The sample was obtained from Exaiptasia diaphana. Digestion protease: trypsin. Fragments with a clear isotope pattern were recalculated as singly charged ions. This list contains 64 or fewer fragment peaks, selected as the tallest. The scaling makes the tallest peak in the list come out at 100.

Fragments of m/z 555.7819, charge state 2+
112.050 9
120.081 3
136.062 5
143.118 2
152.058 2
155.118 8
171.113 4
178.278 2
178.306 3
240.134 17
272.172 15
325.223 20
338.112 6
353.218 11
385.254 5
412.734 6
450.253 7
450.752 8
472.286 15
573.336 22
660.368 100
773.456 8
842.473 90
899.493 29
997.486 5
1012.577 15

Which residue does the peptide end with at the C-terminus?
R, arginine.

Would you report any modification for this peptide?
Yes. Mods: phosphorylation on S3.

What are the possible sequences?
LGS[Phospho]ISTSLPR, firm, 99%

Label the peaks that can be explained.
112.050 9 unassigned
120.081 3 unassigned
136.062 5 unassigned
143.118 2 a2
152.058 2 unassigned
155.118 8 unassigned
171.113 4 b2
178.278 2 unassigned
178.306 3 unassigned
240.134 17 b3-H3PO4
272.172 15 y2
325.223 20 unassigned
338.112 6 b3
353.218 11 b4-H3PO4
385.254 5 y3
412.734 6 unassigned
450.253 7 y9-H3PO4^2
450.752 8 unassigned
472.286 15 y4
573.336 22 y5
660.368 100 y6
773.456 8 y7
842.473 90 y8-H3PO4
899.493 29 y9-H3PO4
997.486 5 y9
1012.577 15 unassigned

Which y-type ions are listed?
y2, y3, y4, y5, y6, y7 and y9.

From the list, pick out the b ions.
b2 and b3.